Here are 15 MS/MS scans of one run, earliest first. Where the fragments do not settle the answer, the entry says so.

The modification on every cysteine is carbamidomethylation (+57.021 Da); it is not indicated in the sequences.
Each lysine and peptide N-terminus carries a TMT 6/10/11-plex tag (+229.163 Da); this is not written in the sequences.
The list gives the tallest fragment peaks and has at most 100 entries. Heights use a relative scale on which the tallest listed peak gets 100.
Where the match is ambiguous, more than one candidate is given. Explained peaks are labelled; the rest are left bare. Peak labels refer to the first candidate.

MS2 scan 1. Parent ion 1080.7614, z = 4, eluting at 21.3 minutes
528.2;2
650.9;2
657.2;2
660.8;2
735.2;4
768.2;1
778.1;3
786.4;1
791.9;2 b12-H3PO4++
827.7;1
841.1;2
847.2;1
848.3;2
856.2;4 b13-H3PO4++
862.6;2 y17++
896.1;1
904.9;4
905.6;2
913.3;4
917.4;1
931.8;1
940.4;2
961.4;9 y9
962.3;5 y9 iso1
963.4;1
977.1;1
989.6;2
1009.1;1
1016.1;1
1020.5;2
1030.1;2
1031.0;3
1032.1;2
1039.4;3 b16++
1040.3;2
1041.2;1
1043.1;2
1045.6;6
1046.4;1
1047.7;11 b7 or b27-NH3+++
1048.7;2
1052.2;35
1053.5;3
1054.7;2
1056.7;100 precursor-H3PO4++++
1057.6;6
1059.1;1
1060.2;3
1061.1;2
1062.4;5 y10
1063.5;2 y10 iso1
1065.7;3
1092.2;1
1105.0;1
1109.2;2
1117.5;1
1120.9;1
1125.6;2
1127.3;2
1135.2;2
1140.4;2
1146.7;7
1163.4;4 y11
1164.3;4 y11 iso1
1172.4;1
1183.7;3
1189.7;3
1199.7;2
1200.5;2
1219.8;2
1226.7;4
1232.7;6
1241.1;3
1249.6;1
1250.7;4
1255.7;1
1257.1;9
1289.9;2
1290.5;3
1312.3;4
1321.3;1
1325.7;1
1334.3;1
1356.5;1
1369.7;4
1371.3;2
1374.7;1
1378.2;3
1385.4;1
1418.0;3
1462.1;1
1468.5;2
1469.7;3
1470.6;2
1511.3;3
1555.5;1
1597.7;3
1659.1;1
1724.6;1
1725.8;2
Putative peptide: TQSEESRPQS[Phospho]LQQPATSTTETPASPAHTTPQTQSTSGR
How sure: very weak
Next best: TQS[Phospho]EESRPQSLQQPATSTTETPASPAHTTPQTQSTSGR - very weak; T[Phospho]QSEESRPQSLQQPATSTTETPASPAHTTPQTQSTSGR - very weak; TQSEES[Phospho]RPQSLQQPATSTTETPASPAHTTPQTQSTSGR - very weak
Localization is not certain.

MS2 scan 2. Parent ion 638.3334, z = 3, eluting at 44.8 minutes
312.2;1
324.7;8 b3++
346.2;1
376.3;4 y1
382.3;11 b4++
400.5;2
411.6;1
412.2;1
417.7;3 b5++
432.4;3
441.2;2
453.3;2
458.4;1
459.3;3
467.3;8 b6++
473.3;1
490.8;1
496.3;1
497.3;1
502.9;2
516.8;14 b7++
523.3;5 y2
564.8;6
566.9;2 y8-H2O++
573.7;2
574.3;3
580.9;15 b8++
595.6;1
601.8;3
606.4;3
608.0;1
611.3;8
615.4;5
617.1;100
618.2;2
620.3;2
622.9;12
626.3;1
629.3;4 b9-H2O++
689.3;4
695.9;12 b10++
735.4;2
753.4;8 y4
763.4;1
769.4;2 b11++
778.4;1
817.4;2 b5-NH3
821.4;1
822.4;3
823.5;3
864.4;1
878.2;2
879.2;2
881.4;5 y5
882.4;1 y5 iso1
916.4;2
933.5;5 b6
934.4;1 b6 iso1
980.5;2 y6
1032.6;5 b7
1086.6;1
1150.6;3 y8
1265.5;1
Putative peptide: RFDDAVVQS[Formyl]DM[Oxidation]K
How sure: strong
Next best: n/a
Monoisotopic mass: 1911.9766 Da; Intensity explained: 38%; Organism: Homo sapiens

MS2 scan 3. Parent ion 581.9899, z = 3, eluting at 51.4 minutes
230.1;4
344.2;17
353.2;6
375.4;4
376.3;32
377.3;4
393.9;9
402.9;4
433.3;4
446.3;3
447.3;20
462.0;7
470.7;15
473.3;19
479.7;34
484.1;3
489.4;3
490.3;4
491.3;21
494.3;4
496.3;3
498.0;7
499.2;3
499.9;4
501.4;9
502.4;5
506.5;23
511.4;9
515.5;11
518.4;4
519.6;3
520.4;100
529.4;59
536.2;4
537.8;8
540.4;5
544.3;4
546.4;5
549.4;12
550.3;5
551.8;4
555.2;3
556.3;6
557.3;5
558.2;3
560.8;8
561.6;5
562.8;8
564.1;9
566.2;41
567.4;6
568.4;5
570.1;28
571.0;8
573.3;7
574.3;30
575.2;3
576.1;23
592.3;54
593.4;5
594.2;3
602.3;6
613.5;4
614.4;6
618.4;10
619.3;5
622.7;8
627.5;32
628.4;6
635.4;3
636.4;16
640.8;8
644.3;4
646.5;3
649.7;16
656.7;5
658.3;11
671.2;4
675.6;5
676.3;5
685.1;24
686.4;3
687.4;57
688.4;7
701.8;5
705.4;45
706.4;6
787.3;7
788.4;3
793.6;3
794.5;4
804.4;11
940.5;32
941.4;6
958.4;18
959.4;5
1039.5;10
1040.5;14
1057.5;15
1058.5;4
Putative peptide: no confident match

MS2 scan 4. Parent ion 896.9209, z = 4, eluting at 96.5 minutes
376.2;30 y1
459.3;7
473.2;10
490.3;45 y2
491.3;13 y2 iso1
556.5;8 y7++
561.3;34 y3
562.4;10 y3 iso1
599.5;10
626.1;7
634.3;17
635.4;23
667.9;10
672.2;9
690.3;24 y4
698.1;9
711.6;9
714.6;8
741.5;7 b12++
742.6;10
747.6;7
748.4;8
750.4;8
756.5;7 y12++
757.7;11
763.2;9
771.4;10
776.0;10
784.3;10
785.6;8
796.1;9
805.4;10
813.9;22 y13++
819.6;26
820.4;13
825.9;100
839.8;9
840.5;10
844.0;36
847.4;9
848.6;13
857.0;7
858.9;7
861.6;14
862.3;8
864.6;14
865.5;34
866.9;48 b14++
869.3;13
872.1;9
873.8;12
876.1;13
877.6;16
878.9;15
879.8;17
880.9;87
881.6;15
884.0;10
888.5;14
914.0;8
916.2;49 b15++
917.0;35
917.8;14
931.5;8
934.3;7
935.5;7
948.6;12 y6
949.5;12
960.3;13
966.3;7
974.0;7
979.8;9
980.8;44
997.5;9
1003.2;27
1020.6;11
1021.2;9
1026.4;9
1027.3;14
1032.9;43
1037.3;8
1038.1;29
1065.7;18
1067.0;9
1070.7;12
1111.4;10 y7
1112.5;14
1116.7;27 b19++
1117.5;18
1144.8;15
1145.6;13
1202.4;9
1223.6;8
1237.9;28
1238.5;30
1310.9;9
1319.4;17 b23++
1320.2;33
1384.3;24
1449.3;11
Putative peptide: YCGHLYGLGSGSSYVQN[Deamidated]GTGNAYEEEANK
How sure: very weak
Next best: n/a

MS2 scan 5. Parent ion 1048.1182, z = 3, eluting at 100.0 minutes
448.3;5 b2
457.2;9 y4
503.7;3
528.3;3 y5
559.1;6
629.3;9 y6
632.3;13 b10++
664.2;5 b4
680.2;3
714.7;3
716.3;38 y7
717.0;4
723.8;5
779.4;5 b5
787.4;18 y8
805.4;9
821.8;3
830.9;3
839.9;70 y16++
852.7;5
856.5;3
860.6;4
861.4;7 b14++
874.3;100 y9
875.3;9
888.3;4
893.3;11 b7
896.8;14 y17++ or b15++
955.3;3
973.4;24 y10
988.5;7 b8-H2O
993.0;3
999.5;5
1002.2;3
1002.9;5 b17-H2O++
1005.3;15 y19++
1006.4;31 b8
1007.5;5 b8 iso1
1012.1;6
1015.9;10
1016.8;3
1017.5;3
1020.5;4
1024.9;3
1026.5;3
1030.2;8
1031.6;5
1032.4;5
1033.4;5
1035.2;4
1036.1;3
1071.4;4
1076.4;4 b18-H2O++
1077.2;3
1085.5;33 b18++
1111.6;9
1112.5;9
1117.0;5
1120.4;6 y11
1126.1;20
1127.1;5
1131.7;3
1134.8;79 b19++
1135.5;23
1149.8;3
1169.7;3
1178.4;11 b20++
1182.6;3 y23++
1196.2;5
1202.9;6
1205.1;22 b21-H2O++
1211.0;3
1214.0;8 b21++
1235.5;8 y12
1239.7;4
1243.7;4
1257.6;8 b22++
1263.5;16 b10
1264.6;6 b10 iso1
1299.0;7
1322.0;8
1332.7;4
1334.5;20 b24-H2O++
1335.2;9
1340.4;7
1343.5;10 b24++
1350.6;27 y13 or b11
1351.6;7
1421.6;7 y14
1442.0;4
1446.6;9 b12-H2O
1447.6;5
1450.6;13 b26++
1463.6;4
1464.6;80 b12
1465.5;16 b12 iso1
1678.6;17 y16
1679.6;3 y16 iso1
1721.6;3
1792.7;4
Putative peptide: SMSEDGGLQESNPCADDFVSASTADVSH
How sure: very strong
Next best: n/a
Monoisotopic mass: 3141.3342 Da; Intensity explained: 72%; Organism: Homo sapiens

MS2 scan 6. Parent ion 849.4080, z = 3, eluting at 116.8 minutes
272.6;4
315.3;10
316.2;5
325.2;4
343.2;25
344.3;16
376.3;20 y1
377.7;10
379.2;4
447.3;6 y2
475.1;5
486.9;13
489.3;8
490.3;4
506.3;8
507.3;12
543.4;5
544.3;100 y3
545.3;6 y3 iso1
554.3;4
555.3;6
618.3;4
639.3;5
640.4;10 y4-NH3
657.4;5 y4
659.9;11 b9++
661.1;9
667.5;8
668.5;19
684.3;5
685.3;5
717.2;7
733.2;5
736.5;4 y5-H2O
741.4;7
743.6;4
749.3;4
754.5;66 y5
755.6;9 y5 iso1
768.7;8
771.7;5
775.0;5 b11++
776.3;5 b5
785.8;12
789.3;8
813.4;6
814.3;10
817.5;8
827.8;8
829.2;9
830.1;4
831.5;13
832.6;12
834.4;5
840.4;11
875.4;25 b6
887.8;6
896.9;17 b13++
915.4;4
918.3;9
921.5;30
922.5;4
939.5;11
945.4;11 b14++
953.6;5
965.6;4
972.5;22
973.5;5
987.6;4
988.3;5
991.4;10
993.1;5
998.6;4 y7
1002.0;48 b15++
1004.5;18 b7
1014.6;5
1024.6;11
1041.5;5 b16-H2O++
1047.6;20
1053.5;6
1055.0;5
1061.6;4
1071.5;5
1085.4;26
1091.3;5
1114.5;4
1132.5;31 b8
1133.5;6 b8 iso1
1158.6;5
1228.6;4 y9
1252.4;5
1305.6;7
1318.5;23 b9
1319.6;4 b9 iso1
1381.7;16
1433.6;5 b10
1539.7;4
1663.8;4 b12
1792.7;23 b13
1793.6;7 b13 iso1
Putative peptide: AADCEVEQWDS[Formyl]DEPIPAK
How sure: strong
Next best: n/a
Monoisotopic mass: 2545.2048 Da; Intensity explained: 45%; Organism: Homo sapiens

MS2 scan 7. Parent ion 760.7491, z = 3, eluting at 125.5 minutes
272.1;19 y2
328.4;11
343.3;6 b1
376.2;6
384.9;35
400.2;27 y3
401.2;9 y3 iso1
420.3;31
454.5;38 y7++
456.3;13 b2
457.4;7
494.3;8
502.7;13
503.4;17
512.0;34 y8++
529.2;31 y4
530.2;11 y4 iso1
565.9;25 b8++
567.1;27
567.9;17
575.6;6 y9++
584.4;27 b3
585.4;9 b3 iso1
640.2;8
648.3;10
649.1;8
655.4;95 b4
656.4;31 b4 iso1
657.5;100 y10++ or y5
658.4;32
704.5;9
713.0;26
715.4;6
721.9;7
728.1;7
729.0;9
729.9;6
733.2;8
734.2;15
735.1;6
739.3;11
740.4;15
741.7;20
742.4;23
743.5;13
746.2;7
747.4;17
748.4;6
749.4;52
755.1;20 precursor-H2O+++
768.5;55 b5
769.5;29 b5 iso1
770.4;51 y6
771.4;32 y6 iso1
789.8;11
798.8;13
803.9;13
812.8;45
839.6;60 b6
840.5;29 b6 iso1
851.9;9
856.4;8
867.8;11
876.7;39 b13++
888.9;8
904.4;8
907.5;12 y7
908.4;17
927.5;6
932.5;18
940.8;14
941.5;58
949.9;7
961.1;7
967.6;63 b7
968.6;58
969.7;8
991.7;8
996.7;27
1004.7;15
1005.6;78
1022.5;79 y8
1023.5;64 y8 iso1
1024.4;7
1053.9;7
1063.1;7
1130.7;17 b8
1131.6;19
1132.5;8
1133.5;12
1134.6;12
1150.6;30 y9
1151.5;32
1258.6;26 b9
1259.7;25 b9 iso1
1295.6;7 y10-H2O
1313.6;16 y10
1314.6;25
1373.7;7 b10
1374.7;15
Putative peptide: LLQALAQYQN[Deamidated]HLQEQPR
How sure: moderate
Next best: LLQALAQYQNHLQ[Deamidated]EQPR - very weak
Localization is not certain.
Organism: Homo sapiens

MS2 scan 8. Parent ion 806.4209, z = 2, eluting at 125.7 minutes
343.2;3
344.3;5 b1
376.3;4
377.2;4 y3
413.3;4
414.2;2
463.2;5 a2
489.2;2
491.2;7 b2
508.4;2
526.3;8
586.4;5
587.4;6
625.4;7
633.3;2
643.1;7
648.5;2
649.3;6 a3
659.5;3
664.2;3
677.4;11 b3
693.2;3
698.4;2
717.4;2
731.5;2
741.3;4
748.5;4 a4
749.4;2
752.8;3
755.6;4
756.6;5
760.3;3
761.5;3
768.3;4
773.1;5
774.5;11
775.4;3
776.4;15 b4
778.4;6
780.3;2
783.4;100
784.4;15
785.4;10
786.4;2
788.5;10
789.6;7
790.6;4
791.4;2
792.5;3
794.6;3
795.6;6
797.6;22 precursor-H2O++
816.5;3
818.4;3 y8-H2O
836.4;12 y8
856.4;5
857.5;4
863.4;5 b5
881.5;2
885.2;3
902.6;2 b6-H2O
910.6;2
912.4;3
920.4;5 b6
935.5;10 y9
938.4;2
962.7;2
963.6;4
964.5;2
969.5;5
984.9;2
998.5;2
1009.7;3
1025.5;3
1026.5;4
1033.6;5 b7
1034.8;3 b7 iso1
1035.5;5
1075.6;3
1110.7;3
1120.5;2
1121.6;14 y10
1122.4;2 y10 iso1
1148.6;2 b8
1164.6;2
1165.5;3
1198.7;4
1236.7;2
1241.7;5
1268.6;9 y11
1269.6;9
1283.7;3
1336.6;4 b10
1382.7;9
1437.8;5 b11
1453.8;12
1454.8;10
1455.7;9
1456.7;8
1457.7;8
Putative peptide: NFWVSGLS[Formyl]STTR
How sure: weak
Next best: NFWVSGLSS[Formyl]TTR - weak
Localization is not certain.
Organism: Homo sapiens

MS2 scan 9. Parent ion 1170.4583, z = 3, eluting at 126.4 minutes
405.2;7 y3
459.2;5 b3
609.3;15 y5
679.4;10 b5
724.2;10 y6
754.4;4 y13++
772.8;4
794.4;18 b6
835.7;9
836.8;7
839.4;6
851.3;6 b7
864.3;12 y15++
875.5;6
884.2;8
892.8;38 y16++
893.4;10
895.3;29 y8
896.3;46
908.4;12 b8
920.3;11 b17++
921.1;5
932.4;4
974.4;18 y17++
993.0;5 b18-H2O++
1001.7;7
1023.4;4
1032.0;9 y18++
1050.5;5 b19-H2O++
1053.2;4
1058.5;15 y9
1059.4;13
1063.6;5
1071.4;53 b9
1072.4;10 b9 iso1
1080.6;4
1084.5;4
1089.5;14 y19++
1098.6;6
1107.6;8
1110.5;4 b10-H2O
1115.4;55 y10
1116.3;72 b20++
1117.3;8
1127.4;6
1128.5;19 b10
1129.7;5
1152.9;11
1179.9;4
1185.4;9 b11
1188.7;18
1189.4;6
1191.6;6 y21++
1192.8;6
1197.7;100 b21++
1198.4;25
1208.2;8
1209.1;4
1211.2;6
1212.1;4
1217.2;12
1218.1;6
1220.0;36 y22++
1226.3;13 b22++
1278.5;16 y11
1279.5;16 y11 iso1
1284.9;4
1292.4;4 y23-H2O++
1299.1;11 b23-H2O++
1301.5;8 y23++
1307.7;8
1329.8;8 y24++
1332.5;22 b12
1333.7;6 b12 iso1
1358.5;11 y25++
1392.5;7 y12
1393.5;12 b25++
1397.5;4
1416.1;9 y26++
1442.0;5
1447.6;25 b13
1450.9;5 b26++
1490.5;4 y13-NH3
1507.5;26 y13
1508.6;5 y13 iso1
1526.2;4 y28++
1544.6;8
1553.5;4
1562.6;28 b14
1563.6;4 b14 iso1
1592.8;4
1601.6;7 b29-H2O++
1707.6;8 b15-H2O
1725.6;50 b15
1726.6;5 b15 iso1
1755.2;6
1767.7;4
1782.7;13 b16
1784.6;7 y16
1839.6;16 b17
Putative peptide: GGDGYDGGYGGFDDYGGYN[Deamidated]NYGYGNDGFDDR
How sure: moderate
Next best: GGDGYDGGYGGFDDYGGYNNYGYGN[Deamidated]DGFDDR - very weak; GGDGYDGGYGGFDDYGGYNN[Deamidated]YGYGNDGFDDR - very weak
Localization is not certain.
Organism: Homo sapiens

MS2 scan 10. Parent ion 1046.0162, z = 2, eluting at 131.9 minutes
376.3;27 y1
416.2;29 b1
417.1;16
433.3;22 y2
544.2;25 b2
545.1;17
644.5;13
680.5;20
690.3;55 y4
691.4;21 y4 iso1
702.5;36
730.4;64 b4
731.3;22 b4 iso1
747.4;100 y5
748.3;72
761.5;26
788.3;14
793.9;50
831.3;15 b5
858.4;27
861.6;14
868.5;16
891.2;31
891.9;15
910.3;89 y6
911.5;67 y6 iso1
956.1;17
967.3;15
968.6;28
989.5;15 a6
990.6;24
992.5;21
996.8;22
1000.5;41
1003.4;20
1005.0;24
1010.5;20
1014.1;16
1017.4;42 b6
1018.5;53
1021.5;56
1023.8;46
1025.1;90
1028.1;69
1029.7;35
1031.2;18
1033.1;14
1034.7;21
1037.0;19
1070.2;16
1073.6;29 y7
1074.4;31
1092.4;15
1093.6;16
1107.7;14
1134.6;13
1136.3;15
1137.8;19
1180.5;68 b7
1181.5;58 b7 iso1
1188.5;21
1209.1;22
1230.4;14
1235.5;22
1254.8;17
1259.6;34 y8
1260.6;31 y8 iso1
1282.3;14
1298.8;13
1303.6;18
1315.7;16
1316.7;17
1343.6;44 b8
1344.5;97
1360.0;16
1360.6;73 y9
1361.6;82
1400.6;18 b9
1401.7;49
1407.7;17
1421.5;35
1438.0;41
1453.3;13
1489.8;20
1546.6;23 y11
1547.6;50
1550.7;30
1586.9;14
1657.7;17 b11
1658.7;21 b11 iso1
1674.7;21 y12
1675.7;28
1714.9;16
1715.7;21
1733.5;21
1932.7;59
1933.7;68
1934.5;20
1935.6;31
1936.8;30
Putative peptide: WQGETWYYGPCGK at M+1
How sure: very strong
Next best: n/a
Monoisotopic mass: 2089.0133 Da; Intensity explained: 33%; Organism: Homo sapiens

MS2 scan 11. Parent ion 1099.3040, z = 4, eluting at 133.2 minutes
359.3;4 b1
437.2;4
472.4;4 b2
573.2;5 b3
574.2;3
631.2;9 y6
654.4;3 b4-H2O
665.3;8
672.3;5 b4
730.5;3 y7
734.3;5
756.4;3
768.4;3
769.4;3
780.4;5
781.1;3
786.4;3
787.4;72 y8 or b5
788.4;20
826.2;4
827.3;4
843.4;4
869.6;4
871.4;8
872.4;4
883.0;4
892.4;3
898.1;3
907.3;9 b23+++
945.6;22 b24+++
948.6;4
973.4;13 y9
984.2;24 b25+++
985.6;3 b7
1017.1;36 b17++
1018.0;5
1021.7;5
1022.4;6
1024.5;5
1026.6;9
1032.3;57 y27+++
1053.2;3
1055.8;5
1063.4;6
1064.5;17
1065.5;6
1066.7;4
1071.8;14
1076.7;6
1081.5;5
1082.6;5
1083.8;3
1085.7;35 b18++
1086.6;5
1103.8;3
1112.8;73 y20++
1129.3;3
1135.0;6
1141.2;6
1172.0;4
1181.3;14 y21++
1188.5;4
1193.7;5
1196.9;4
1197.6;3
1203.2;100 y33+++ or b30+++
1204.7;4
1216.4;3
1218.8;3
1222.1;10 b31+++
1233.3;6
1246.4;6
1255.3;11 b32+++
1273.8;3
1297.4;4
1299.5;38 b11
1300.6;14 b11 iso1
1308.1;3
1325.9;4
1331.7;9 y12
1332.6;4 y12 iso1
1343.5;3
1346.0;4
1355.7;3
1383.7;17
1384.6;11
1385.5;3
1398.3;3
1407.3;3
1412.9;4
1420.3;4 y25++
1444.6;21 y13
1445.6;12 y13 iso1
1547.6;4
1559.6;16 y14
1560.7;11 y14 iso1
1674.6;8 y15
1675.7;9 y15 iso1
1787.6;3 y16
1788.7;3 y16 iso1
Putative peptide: ELTVDPTAAGDVRPIMHHPPNQIDDLETQWGVGSSPQR at M+1
How sure: very strong
Next best: n/a
Monoisotopic mass: 4392.1760 Da; Intensity explained: 66%; Organism: Homo sapiens

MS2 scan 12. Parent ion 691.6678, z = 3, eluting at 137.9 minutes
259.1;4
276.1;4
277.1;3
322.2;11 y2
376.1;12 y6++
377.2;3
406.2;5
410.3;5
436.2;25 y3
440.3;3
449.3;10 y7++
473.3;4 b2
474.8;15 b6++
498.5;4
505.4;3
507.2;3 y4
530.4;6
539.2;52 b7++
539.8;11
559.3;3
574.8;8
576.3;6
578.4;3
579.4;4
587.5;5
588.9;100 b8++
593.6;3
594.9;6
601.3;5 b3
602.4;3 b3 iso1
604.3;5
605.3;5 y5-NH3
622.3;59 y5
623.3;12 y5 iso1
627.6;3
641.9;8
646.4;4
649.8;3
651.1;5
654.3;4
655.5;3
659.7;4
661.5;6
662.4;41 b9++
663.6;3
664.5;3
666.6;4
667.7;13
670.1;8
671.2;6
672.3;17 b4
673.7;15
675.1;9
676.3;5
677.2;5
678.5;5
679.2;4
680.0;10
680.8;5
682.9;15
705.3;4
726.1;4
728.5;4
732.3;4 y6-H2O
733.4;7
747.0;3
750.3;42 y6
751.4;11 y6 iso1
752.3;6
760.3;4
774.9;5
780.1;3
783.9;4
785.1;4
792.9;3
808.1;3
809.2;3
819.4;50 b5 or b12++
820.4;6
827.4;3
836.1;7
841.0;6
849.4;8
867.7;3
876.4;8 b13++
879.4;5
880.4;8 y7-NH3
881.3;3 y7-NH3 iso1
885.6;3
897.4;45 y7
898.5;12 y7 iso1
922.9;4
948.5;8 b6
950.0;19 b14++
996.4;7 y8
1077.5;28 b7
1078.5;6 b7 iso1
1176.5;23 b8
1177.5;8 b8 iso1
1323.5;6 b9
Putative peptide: NEQAFEEVFQN[Deamidated]ANFR
How sure: very strong
Next best: n/a
Monoisotopic mass: 2071.9802 Da; Intensity explained: 66%; Organism: Homo sapiens

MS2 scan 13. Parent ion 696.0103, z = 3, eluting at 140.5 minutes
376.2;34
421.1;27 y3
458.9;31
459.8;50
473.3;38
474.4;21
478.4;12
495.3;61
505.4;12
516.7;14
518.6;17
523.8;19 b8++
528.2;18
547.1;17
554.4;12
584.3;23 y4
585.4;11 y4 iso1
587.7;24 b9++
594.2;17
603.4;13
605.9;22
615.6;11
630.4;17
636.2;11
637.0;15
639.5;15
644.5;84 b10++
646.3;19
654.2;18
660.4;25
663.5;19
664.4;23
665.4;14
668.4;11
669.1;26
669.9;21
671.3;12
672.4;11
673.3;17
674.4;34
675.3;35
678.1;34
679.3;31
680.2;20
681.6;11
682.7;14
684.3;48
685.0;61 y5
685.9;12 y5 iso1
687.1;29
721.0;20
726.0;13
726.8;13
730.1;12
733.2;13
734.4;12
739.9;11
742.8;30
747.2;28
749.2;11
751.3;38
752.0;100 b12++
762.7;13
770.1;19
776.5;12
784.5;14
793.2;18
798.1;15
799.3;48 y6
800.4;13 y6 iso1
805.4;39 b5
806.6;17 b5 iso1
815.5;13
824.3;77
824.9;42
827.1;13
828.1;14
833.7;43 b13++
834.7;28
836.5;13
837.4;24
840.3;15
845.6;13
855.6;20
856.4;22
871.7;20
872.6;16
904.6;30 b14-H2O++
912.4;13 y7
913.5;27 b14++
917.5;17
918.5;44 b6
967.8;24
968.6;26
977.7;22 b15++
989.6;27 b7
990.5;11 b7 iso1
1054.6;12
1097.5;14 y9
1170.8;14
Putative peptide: M[Oxidation]DSLLIAGQINTYCQN
How sure: strong
Next best: n/a
Monoisotopic mass: 2085.0074 Da; Intensity explained: 30%; Organism: Homo sapiens

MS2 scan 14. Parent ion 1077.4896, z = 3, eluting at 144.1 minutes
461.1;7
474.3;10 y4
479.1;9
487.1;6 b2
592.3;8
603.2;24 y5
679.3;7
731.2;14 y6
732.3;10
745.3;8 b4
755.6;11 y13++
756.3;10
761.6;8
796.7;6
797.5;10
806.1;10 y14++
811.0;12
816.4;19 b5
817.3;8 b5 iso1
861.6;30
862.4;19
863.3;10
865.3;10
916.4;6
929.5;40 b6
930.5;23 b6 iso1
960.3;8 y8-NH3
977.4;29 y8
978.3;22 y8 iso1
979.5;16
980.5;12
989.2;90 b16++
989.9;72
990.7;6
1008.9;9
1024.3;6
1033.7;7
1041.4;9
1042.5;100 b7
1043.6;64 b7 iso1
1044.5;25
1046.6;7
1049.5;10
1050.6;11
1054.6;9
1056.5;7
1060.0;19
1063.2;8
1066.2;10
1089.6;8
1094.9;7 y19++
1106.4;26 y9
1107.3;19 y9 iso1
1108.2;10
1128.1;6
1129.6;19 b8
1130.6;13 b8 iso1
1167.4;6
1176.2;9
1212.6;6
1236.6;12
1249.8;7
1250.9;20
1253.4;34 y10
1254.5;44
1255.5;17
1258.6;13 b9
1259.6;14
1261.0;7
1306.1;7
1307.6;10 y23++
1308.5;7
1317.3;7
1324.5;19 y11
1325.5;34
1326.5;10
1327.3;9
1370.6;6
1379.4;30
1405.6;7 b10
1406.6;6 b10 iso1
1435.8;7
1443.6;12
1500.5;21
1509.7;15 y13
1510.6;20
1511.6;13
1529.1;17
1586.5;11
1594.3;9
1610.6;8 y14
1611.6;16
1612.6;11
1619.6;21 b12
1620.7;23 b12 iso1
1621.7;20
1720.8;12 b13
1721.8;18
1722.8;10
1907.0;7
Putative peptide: QEEEALLSEM[Oxidation]DVTGQAFEDMQEQNGR at M+1
How sure: strong
Next best: n/a
Monoisotopic mass: 3228.4390 Da; Intensity explained: 46%; Organism: Homo sapiens

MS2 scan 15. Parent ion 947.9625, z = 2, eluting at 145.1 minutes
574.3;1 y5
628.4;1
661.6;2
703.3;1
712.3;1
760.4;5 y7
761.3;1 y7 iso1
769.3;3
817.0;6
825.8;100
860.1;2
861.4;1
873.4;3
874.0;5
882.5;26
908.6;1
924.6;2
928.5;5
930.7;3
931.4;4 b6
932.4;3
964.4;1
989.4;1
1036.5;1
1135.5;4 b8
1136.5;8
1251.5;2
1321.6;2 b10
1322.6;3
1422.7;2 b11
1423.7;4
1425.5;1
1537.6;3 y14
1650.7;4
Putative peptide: QLCDNAGFDATNILN
How sure: strong
Next best: n/a
Monoisotopic mass: 1893.9094 Da; Intensity explained: 10%; Organism: Homo sapiens

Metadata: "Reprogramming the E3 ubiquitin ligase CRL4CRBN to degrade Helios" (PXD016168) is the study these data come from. This sample is of Homo sapiens origin. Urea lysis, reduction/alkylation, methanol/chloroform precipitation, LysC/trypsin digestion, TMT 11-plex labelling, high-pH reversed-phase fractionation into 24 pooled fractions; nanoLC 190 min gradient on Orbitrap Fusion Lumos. Sample details: run type: fraction series; strain: Jurkat; material: cells; health: T-cell acute lymphoblastic leukemia cell line; time: 4 hours; tmt channels: vehicle (DMSO) x3, ALV1 1 µM, ALV2 1 µM; fraction: 2. Proteolysis was carried out with trypsin. Recorded with CID fragmentation (instrument: Orbitrap Fusion Lumos). Low-resolution MS/MS; allow 0.5 m/z on fragment masses.